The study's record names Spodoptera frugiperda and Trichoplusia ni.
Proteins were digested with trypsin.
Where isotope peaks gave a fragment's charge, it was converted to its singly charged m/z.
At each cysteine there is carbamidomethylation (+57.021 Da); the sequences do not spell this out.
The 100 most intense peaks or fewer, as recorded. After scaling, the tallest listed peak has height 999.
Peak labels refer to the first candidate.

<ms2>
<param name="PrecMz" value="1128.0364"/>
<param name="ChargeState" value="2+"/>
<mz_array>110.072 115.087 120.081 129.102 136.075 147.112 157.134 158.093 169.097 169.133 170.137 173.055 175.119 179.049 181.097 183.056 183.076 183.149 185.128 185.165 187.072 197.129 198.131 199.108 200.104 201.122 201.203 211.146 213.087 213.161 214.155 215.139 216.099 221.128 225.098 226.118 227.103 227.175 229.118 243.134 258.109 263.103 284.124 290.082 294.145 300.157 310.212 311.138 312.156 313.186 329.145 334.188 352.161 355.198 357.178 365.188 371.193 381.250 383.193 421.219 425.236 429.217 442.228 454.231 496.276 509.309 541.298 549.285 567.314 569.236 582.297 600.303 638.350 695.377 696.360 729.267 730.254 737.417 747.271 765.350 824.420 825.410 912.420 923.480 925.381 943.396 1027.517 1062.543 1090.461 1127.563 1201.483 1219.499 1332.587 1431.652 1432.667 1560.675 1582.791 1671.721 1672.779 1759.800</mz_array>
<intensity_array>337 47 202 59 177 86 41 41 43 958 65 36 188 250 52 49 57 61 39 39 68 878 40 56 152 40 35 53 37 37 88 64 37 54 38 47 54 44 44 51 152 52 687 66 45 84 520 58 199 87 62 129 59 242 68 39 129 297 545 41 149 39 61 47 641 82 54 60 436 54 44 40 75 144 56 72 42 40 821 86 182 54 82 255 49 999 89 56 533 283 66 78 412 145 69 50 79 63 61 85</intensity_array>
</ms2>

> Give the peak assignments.
| m/z | ion |
|---|---|
| 179.049 | y1 |
| 747.271 | y6 |
| 943.396 | y8 |
| 1090.461 | y9 |
| 1219.499 | y10 |
| 1332.587 | y11 |
| 1431.652 | y12 |
| 1759.800 | y15 |
| 187.072 | b2 |
| 284.124 | b3 |
| 383.193 | b4 |
| 496.276 | b5 |
| 567.314 | b6 |
| 695.377 | b7 |
| 824.420 | b8 |
| 923.480 | b9 |
| 290.082 | y2-H2O |
| 729.267 | y6-H2O |
| 730.254 | y6-NH3 |
| 925.381 | y8-H2O |
| 1201.483 | y10-H2O |
| 1671.721 | y14-NH3 |
| 355.198 | a4 |
| 157.134 | int. LA-CO |
| 169.133 | int. PV-CO |
| 185.128 | int. LA |
| 185.165 | int. VL-CO |
| 197.129 | int. PV |
| 200.104 | int. AQ |
| 201.122 | int. EV-CO |
| 213.087 | int. DP |
| 213.161 | int. VL |
| 215.139 | int. LE-CO |
| 216.099 | int. SQ |
| 225.098 | int. HS |
| 229.118 | int. EV |
| 243.134 | int. LE |
| 258.109 | int. QE |
| 310.212 | int. PVL |
| 311.138 | int. AQE-H2O |
| 312.156 | int. DPV |
| 313.186 | int. LAQ |
| 329.145 | int. AQE |
| 334.188 | int. PVH |
| 357.178 | int. QEV |
| 381.250 | int. PVLA |
| 421.219 | int. PVHS |
| 425.236 | int. DPVL |
| 442.228 | int. LAQE |
| 509.309 | int. PVLAQ |
| 638.350 | int. PVLAQE |
| 110.072 | Imm-H |
| 120.081 | Imm-F |
| 170.137 | int. PV-CO isotope |
| 198.131 | int. PV isotope |
| 1432.667 | y12 isotope |

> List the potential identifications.
ADPVLAQEVLEFPVHSQSEC
Certainty: 0.99
Competing matches: none

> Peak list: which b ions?
b2, b3, b4, b5, b6, b7, b8 and b9.